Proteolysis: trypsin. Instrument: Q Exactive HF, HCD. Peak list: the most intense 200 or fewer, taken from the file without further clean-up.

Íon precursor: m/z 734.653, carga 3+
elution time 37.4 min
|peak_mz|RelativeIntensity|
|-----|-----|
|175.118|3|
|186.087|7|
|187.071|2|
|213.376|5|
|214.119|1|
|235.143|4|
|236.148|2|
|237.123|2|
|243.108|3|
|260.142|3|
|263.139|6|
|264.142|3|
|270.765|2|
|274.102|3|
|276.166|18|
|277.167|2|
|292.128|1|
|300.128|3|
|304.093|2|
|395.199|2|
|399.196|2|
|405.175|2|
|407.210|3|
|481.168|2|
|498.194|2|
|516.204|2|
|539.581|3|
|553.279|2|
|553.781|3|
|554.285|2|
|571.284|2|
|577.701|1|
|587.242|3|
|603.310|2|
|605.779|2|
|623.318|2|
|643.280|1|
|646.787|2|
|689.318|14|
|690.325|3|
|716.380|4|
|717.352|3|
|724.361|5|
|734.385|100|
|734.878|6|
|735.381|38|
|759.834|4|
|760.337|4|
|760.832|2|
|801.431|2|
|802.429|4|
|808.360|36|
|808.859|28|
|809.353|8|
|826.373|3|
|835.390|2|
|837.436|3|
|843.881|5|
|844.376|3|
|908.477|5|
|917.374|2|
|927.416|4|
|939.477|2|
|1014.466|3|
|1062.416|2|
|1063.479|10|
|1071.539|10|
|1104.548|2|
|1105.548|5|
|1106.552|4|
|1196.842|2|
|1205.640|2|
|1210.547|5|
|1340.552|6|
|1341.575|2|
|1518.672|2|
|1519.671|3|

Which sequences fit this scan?
* ANSGGEAPPEFMSTHPSNDTR (high)

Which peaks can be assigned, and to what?
175.118: y1 | 186.087: b2 | 187.071: int. GE | 276.166: y2 | 277.167: y2 isotope | 498.194: b6-H2O | 516.204: b6 | 587.242: b7 | 646.787: y11++ | 689.318: y6 | 690.325: y6 isotope | 759.834: y13++ | 760.337: y13++ isotope | 808.360: y14++ | 808.859: y14++ isotope | 826.373: y7 | 843.881: y15++ | 844.376: y15++ isotope | 1014.466: y9 | 1518.672: y13 | 1519.671: y13 isotope